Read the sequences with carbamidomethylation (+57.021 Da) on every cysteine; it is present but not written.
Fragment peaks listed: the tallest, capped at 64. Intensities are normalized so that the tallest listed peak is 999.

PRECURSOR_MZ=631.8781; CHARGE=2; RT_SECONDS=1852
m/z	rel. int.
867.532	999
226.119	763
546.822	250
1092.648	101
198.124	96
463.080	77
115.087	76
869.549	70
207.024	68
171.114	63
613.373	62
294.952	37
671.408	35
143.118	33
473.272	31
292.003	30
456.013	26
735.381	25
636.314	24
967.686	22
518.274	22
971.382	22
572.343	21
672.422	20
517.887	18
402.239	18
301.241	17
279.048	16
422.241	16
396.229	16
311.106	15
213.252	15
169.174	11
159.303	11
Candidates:
* VAPQPVVVASPAK, probability 0.99
Chemical formula: C58H99N15O16
Calculated mass: 1261.7394 Da
Precursor mass error: +1.8 ppm
Matched intensity: 78%
Bond coverage: 6 of 12
Protein match: Host cell factor 1 (HCFC1, P51610)
Protein positions: 1762-1774
Taxon: Homo sapiens
Neutral mass: 1261.742 Da
Labelled peaks:
ion	m/z
a2	143.118
b2	171.114
int. PQ-28	198.124
int. PQ	226.119
b4	396.229
y4	402.239
int. PQPV	422.241
y5	473.272
y11^2	546.822
y6	572.343
y7	671.408
y9	867.532
y11	1092.648

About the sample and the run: The sample comes from Homo sapiens. Fragmentation = HCD.